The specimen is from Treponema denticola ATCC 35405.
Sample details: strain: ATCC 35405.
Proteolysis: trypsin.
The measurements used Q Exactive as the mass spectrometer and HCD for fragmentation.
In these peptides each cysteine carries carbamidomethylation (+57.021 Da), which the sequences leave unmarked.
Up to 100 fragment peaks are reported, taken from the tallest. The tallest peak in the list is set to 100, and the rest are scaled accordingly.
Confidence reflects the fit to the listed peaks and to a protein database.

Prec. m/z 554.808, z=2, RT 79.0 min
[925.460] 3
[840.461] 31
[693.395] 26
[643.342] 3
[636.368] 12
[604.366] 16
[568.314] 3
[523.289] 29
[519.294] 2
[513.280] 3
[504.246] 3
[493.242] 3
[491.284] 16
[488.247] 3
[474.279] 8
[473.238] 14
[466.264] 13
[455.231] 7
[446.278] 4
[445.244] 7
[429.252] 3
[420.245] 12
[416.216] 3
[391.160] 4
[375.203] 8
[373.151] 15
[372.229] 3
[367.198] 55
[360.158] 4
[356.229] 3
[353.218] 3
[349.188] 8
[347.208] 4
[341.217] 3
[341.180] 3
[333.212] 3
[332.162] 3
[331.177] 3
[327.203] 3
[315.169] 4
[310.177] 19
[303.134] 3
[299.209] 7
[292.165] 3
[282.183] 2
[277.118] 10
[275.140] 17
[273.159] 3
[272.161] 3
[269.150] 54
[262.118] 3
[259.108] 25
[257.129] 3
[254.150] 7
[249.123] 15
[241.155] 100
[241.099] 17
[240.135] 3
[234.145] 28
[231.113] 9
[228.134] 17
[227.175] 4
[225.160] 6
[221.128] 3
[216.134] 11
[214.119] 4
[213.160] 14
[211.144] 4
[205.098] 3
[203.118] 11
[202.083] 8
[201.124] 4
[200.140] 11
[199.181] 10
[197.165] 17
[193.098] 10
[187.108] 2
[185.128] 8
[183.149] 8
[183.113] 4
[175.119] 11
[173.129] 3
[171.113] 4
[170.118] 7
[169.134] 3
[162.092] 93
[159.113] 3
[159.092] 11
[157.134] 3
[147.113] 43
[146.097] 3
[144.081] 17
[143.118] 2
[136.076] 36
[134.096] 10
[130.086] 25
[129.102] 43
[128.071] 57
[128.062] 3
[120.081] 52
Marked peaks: y1 at 147.113, y2 at 310.177, y3 at 367.198, y4 at 466.264, y5 at 523.289, y6 at 636.368, y7 at 693.395, y8 at 840.461, b2 at 269.150, b3 at 416.216, b4 at 473.238, b6 at 643.342, y1-H2O at 129.102, y1-NH3 at 130.086, y2-H2O at 292.165, y3-H2O at 349.188, b4-H2O at 455.231, b5-H2O at 568.314, a2 at 241.155, a4 at 445.244, GL-CO internal at 143.118, GL internal at 171.113, FG internal at 205.098, GVG internal at 214.119, GLG internal at 228.134, EF-CO internal at 249.123, EF-H2O internal at 259.108, EF internal at 277.118, GLGV internal at 327.203, FGLG internal at 375.203, F immonium at 120.081, Y immonium at 136.076
Candidate: (+26)-IEFGLGVGYK (90%)
Modifications: an acetaldehyde adduct on the N-terminus | Explained intensity: 53% | Organism: Treponema denticola | Precursor neutral mass: 1107.601 Da | Stretches of unproven order: I1-E2